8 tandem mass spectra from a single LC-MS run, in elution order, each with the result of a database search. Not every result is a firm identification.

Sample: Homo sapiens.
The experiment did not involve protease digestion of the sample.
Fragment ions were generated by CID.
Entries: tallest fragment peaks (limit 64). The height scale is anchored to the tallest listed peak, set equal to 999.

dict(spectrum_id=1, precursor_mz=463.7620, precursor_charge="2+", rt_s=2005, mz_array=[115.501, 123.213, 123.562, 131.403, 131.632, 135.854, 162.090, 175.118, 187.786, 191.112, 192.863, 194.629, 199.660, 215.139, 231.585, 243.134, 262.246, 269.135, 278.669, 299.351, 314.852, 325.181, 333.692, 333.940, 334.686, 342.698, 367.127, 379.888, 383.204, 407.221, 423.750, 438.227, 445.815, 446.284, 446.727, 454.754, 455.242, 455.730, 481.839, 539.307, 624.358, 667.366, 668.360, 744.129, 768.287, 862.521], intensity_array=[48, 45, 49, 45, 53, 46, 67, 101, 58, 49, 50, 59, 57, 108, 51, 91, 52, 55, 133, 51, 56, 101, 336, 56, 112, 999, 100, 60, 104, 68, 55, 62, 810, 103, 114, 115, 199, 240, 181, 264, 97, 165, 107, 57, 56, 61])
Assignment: none found

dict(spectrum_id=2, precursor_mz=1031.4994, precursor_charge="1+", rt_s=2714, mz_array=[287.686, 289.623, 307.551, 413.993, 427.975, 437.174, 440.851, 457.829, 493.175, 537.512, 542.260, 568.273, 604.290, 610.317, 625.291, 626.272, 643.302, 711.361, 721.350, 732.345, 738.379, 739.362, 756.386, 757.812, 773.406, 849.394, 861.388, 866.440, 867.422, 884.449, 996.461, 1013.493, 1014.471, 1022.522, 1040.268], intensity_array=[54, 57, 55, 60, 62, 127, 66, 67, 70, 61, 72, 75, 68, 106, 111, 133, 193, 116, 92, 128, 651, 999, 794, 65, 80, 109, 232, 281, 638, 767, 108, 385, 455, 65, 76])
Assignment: AVEQNTLQE
Probability correct: 0.99
Alternatives: none found
Molecular formula: C42H70N12O18
Calculated mass: 1030.4931 Da
Precursor mass error: -0.9 ppm
Bond coverage: 7 of 8
Marked peaks: 739.362: b7-NH3, 756.386: b7, 884.449: b8, 738.379: b7-H2O, 867.422: b8-NH3, 1014.471: p-NH3, 1013.493: p-H2O, 866.440: b8-H2O, 861.388: y7, 643.302: b6, 626.272: b6-NH3, 732.345: y6, 625.291: b6-H2O, 542.260: b5, 604.290: y5

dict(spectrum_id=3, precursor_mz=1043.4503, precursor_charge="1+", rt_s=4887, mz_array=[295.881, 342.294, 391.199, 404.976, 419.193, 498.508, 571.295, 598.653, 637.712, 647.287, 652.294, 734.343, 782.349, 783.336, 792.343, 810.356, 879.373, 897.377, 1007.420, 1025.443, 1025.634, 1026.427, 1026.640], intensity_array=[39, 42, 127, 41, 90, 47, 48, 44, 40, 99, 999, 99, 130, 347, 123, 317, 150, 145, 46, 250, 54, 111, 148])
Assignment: YPMPTGYSQ
Probability correct: 0.98
Alternatives: none found
Molecular formula: C47H66N10O15S
Calculated mass: 1042.4430 Da
Precursor mass error: +0.0 ppm
Bond coverage: 5 of 8
Marked peaks: 652.294: y6, 783.336: y7, 810.356: b7, 1025.443: p-H2O, 879.373: b8-H2O, 897.377: b8, 792.343: b7-H2O, 1026.427: p-NH3, 647.287: b6, 419.193: internal PTGY

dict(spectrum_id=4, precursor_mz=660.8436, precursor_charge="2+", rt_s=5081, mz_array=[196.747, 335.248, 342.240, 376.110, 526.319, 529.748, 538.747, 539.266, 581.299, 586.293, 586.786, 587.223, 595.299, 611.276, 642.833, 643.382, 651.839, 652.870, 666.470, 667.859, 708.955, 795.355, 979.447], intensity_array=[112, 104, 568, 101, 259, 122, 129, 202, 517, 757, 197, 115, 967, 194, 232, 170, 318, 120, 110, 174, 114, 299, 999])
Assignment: none found

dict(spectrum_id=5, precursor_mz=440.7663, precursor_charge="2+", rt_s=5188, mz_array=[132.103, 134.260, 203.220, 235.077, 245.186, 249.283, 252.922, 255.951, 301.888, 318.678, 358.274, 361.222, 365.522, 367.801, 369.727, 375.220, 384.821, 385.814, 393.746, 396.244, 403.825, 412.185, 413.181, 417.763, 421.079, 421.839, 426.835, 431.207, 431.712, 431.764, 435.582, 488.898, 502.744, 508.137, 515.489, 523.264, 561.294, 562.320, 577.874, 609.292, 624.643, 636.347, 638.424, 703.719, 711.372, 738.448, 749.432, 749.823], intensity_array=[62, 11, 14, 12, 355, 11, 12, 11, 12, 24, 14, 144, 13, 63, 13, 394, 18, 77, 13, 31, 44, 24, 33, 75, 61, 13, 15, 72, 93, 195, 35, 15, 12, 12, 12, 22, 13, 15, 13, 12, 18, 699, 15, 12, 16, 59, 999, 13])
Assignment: AAGSHVIIL
Probability correct: 0.80
Alternatives: none found
Marked peaks: 749.432: b8, 636.347: b7, 375.220: b8^2+, 245.186: y2, 431.764: p-H2O^2+, 132.103: y1, 738.448: y7, 396.244: y8-H2O^2+, 318.678: b7^2+, 523.264: b6, 358.274: y3, 369.727: y7^2+

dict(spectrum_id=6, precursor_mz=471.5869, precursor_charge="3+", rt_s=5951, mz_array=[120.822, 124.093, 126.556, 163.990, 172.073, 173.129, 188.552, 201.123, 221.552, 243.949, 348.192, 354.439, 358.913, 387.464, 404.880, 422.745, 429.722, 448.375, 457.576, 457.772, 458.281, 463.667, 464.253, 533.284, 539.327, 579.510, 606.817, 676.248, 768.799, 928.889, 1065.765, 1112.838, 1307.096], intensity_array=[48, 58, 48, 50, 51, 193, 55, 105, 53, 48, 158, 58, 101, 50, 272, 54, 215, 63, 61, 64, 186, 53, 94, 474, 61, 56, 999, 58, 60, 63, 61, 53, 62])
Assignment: unassigned

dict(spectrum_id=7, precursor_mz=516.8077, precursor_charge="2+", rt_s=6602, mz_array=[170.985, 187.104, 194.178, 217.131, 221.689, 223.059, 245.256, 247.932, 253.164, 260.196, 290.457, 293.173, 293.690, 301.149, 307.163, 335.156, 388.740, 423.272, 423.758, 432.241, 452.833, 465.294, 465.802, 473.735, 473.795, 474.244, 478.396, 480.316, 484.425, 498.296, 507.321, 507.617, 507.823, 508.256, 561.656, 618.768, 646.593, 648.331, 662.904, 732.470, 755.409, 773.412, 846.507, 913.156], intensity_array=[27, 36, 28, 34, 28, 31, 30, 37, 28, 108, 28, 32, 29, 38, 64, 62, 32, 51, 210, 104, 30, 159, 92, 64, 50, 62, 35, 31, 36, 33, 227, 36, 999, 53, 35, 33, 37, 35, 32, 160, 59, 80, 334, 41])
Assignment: SVNPYIVKL
Probability correct: 0.60
Alternatives: none found
Marked peaks: 846.507: y7, 423.758: y7^2+, 732.470: y6, 260.196: y2, 773.412: b7, 755.409: b7-H2O, 301.149: b3

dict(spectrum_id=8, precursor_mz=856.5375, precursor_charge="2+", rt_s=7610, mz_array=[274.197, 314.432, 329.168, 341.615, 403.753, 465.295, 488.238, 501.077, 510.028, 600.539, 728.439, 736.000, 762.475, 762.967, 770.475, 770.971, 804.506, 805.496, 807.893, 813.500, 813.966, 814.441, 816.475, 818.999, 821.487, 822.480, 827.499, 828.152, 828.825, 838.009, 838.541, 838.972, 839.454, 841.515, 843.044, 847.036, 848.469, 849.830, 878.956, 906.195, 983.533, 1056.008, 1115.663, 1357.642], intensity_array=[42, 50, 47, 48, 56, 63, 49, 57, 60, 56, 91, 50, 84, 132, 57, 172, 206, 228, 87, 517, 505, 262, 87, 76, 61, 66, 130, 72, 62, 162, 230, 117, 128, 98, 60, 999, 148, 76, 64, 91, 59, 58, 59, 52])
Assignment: unknown